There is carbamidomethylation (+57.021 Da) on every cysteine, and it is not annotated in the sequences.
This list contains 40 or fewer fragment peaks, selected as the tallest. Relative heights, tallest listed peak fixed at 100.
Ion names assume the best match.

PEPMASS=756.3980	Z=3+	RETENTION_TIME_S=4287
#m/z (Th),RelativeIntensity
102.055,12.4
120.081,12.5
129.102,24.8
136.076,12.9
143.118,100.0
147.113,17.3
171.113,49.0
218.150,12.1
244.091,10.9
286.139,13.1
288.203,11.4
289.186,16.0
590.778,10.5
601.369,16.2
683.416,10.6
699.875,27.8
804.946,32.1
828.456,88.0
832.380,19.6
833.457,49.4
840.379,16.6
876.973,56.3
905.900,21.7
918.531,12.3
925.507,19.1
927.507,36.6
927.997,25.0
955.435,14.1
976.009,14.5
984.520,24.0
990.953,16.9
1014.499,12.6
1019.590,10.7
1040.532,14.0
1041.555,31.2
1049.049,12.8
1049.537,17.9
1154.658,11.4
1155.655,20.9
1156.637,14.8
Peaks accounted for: 147.113 y1+, 218.150 y2+, 289.186 y3+, 601.369 y7+, 918.531 y10+, 1019.590 y11+, 1156.637 y12+, 699.875 y15++, 804.946 y17++, 833.457 y18++, 876.973 y19++, 927.507 y20++, 984.520 y21++, 1049.049 y22++, 171.113 b2+, 129.102 y1-H2O+, 683.416 y8-NH3+, 976.009 y21-NH3++, 1040.532 y22-NH3++, 143.118 a2+, 244.091 internal-EN, 102.055 imm E, 120.081 imm F
Peptide: GIENTSGPLGQGHTFAVGAAIAAK (99%)
Precursor error: +0.7 ppm; Matched intensity: 62%; Neutral mass: 2266.172 Da

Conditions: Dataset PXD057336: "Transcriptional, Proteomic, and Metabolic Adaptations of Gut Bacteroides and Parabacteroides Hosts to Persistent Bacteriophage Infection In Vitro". The protease used was trypsin. How were the spectra acquired? On Orbitrap Exploris 480, using HCD.